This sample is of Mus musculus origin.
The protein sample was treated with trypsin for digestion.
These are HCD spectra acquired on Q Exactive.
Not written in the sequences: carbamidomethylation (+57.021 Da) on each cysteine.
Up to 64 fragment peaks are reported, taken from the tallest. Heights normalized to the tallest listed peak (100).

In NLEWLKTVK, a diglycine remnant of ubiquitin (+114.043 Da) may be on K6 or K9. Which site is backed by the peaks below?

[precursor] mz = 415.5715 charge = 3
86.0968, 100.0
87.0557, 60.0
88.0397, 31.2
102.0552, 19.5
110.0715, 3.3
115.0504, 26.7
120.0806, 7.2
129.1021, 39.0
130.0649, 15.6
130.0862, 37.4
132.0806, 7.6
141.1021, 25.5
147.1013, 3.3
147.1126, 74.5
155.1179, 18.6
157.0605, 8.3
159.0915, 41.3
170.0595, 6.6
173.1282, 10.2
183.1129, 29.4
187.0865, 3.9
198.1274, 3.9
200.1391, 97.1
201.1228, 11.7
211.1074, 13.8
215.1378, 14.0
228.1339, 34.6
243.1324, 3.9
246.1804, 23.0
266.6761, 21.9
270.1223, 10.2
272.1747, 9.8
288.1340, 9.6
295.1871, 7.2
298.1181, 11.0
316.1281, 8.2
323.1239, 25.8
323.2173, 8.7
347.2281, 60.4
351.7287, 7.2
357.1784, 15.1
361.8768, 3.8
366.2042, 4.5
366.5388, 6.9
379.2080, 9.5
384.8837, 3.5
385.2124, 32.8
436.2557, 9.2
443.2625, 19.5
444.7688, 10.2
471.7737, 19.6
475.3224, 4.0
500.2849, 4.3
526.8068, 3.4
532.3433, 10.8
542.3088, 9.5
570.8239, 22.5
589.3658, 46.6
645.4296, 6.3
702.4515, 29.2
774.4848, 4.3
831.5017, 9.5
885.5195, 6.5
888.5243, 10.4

With the modification on K6 there is a fit to y(1) at 147.1126, y(2) at 246.1804 and y(3) at 347.2281; with it on K9 there is not. The modification is on K6: NLEWLK[GG]TVK.

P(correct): 99%
Annotated peaks: {"147.1126": "y(1)", "246.1804": "y(2)", "347.2281": "y(3)", "589.3658": "y(4)", "295.1871": "y(4)++", "702.4515": "y(5)", "351.7287": "y(5)++", "888.5243": "y(6)", "444.7688": "y(6)++", "228.1339": "b(2)", "357.1784": "b(3)", "129.1021": "y(1)-H2O", "130.0862": "y(1)-NH3", "436.2557": "y(6)-NH3++", "500.2849": "y(7)-H2O++", "211.1074": "b(2)-NH3", "87.0557": "a(1)", "200.1391": "a(2)", "173.1282": "int TV-CO", "183.1129": "int TV-H2O", "201.1228": "int TV", "215.1378": "int LE-CO", "243.1324": "int LE", "288.1340": "int EW-CO", "298.1181": "int EW-H2O", "316.1281": "int EW", "443.2625": "int K[GG]TV", "542.3088": "int WLK[GG]", "86.0968": "Imm-L/I", "102.0552": "Imm-E", "159.0915": "Imm-W"}